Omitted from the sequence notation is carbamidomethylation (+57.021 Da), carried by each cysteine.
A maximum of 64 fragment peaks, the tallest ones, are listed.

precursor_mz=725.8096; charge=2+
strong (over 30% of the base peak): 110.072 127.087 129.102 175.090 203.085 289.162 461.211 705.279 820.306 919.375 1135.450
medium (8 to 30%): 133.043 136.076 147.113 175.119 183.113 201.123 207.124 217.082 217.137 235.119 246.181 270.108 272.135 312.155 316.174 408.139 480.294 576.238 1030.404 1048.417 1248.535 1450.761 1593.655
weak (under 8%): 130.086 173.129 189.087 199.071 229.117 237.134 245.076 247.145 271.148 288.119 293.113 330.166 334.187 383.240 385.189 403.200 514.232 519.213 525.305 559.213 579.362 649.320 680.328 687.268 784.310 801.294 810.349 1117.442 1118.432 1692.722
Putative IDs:
* AMISEVDEDGDNR | confident, 99%
Mods: none; Precursor error: +0.3 ppm; Share of listed intensity explained: 66%; Bonds covered: 10 of 12
Assigned peaks: {"internal IS-CO": 173.129, "a2": 175.090, "y1": 175.119, "internal IS-H2O": 183.113, "internal SE-CO": 189.087, "internal SE-H2O": 199.071, "internal IS": 201.123, "b2": 203.085, "internal SE": 217.082, "internal EV": 229.117, "internal DE": 245.076, "y2-NH3": 272.135, "y2": 289.162, "internal ISE-H2O": 312.155, "internal ISE": 330.166, "b4-H2O": 385.189, "b4": 403.200, "y4": 461.211, "b5-H2O": 514.232, "y5-NH3": 559.213, "y5": 576.238, "y6-H2O": 687.268, "y6": 705.279, "y7": 820.306, "y8": 919.375, "y9-H2O": 1030.404, "y9": 1048.417, "y10-H2O": 1117.442, "y10-NH3": 1118.432, "y10": 1135.450, "y11": 1248.535}

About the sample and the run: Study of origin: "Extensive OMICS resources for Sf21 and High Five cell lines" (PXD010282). Species in the dataset: Spodoptera frugiperda and Trichoplusia ni. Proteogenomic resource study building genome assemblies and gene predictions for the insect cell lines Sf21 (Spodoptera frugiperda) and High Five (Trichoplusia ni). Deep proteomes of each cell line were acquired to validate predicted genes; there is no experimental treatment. Sample details: strain: Sf21; material: cells; extract: tryptic peptides, high pH reversed-phase prefractionated; method: MaxQuant Andromeda peak list, HCD FTMS. The sample was digested using trypsin. Processing: isotope clusters collapsed and converted to charge 1; other peaks left as measured.